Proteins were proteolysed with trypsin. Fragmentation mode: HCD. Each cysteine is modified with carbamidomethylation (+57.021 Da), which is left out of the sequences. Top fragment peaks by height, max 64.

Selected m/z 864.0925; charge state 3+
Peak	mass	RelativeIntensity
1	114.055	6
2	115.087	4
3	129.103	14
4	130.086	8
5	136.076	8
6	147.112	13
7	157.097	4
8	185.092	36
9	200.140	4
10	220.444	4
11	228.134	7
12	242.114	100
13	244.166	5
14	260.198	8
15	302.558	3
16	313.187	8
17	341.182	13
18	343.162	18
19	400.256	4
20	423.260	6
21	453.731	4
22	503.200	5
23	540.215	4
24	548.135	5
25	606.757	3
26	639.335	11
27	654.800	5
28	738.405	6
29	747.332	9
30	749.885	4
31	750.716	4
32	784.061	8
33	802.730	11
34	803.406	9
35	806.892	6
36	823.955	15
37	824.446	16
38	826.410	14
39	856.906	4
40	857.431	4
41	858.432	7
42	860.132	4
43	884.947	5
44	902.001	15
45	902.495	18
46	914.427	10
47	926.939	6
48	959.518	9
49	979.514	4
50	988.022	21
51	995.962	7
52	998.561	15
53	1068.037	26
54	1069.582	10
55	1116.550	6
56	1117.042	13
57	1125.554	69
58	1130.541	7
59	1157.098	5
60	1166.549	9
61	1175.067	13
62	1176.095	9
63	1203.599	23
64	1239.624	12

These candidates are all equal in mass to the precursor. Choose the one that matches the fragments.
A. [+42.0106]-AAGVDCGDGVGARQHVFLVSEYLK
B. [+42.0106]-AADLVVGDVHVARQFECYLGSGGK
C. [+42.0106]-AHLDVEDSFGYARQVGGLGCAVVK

A fits best. Match counts for b and y ions: 19 for A, 5 for B and 4 for C.

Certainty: very strong, 99%
Ion assignments: b3 = 242.11; y20++ = 1125.55; b2 = 185.09; y19++ = 1068.04; y22++ = 1203.60; y18++ = 988.02; y16++ M+1 = 902.50; internal-AGVD = 343.16; y8 = 998.56; y14++ = 823.96; y16++ = 902.00; y23+++ = 826.41; y1-H2O = 129.10; y20-NH3++ = 1117.04; y1 = 147.11; b4 = 341.18; y5 = 639.34; y22+++ = 802.73; y17++ = 959.52; b15++ = 747.33; y1-NH3 = 130.09; immonium Y = 136.08; y2 = 260.20; a4 = 313.19; internal-AGV = 228.13; y6 = 738.41; b1 = 114.06; b18++ = 926.94; y3 = 423.26; y20-H2O++ = 1116.55; y18-NH3++ = 979.51; a2 = 157.10